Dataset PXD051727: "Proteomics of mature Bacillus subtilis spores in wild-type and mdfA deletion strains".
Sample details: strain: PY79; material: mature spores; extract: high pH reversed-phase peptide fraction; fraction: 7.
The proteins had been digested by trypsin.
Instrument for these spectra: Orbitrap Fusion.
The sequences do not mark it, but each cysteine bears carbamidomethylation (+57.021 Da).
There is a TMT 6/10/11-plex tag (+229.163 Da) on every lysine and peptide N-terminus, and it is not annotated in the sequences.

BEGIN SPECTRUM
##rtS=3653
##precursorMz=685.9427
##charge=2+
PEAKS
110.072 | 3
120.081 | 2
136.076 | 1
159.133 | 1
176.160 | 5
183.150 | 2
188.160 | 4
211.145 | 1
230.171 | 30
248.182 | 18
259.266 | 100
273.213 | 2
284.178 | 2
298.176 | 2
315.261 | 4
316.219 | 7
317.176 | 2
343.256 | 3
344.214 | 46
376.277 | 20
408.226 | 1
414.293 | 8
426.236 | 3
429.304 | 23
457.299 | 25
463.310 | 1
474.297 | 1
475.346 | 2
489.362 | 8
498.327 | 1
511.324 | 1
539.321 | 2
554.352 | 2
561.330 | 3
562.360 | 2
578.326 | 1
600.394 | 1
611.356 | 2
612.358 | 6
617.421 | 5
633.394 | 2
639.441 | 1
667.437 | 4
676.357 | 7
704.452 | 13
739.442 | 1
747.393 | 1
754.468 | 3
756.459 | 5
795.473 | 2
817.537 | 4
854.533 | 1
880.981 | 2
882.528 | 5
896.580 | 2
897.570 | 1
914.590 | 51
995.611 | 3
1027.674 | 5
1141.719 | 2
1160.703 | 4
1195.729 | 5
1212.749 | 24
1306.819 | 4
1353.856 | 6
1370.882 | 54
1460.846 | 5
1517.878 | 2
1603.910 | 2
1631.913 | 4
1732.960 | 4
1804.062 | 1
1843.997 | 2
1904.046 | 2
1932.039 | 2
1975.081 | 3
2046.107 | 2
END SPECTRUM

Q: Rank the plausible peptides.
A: NIPLSQLK
Estimated confidence: 0.99
Next best: none

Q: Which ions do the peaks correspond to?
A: cleaved tag 230.171; internal-PLS 298.176; a1 316.219; b1 344.214; y1 376.277; internal-PLSQ 426.236; a2 429.304; b2 457.299; y2 489.362; internal-PLSQL 539.321; b3 554.352; y3-NH3 600.394; y3 617.421; a4 639.441; b4 667.437; y4 704.452; b5 754.468; y5 817.537; a6 854.533; b6 882.528; y6-H2O 896.580; y6-NH3 897.570; y6 914.590; b7 995.611; y7 1027.674; parent 1370.882

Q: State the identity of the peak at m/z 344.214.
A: At m/z 344.214: b1, corresponding to the first residue (N), charge 1+.